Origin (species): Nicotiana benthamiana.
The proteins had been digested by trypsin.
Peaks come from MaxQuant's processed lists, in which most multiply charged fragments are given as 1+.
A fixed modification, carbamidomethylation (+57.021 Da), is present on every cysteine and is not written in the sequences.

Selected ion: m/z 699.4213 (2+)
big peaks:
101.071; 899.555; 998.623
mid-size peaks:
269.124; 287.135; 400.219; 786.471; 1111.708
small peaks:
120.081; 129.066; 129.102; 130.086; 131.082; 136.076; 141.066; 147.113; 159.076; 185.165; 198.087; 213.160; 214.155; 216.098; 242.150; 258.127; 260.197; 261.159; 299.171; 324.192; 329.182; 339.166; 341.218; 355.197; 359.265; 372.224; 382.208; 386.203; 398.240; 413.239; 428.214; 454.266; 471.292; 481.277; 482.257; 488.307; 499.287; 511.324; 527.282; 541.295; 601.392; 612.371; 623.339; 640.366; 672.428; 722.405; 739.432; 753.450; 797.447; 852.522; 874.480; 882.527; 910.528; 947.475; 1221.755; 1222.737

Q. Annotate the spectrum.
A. 147.113 [y1 +K]; 260.197 [y2 +L]; 359.265 [y3 +V]; 488.307 [y4 +E]; 601.392 [y5 +I]; 672.428 [y6 +A]; 786.471 [y7 +N]; 899.555 [y8 +L]; 998.623 [y9 +V]; 1111.708 [y10 +L]; 159.076 [b2 +AS]; 287.135 [b3 +Q]; 400.219 [b4 +L]; 499.287 [b5 +V]; 612.371 [b6 +L]; 797.447 [b8 +NA]; 910.528 [b9 +I]; 129.102 [y1-H2O]; 130.086 [y1-NH3]; 882.527 [y8-NH3]; 1221.755 [y11-H2O]; 1222.737 [y11-NH3]; 141.066 [b2-H2O]; 269.124 [b3-H2O]; 382.208 [b4-H2O]; 481.277 [b5-H2O]; 482.257 [b5-NH3]; 131.082 [a2]; 372.224 [a4]; 471.292 [a5]; 185.165 [internal LV-CO]; 198.087 [internal SQ-H2O]; 213.160 [internal LV]; 214.155 [internal QL-CO]; 216.098 [internal SQ]; 242.150 [internal QL]; 299.171 [internal LNA]; 329.182 [internal SQL]; 341.218 [internal QLV]; 398.240 [internal VLNA]; 413.239 [internal AIEV]; 428.214 [internal NAIE]; 101.071 [immonium Q]

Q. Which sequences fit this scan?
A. {"ASQLVLNAIEVLK": "99%"}

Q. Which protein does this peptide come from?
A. DNA-directed RNA polymerases II, IV and V subunit 3 (LOC104233993, A0A1U7X4I6, Nicotiana sylvestris), residues 277 to 289 (other genes whose proteins hold it: 1).